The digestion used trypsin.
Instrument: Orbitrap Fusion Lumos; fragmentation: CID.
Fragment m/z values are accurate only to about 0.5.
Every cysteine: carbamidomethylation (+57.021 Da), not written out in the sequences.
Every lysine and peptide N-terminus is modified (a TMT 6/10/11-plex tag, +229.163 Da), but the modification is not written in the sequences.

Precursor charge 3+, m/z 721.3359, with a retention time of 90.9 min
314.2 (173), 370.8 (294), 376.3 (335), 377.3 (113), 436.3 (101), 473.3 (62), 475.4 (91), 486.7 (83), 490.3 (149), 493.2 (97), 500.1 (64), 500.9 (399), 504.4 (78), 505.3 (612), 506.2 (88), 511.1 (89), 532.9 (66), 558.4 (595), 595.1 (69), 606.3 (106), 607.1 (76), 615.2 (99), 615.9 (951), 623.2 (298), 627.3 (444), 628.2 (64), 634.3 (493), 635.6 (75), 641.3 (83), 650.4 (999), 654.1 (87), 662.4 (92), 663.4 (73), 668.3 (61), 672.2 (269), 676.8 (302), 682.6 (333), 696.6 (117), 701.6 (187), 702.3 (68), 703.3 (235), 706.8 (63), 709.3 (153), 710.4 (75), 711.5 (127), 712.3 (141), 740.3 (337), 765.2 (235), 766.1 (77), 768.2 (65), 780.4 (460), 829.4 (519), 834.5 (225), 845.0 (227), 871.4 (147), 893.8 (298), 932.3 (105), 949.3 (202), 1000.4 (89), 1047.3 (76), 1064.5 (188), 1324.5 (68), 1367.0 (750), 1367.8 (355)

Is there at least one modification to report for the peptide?
Yes, record phosphorylation on S9.

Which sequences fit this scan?
FLHIMEDDS(ph)MEEK, confident

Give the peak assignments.
376.3 is y1+, 505.3 is y2+, 634.3 is y3+, 765.2 is y4+, 932.3 is y5+, 1047.3 is y6+, 711.5 is y9++, 768.2 is y10++, 490.3 is b2+, 627.3 is b3+, 314.2 is b3++, 740.3 is b4+, 370.8 is b4++, 871.4 is b5+, 436.3 is b5++, 1000.4 is b6+, 500.9 is b6++, 615.9 is b8++, 829.4 is b11++, 834.5 is y5-H3PO4+, 475.4 is y6-H3PO4++, 1064.5 is y7-H3PO4+, 532.9 is y7-H3PO4++, 1324.5 is y9-H3PO4+, 650.4 is b9-H3PO4++, 780.4 is b11-H3PO4++, 845.0 is b12-H3PO4++, 558.4 is b7++ or y11+++, 893.8 is b12++ or y12++, 506.2 is y2+ iso1, 628.2 is b3+ iso1, 766.1 is y4+ iso1

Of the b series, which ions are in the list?
b2, b3, b4, b5, b6, b8 and b11.

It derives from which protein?
Lysine-specific demethylase 5A (KDM5A, P29375), residues 1480 to 1492.

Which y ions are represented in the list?
y1, y2, y3, y4, y5, y6, y9 and y10.

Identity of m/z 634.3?
The ion observed at m/z 634.3 is y3+. It represents the last 3 residues (EEK), charge 1+.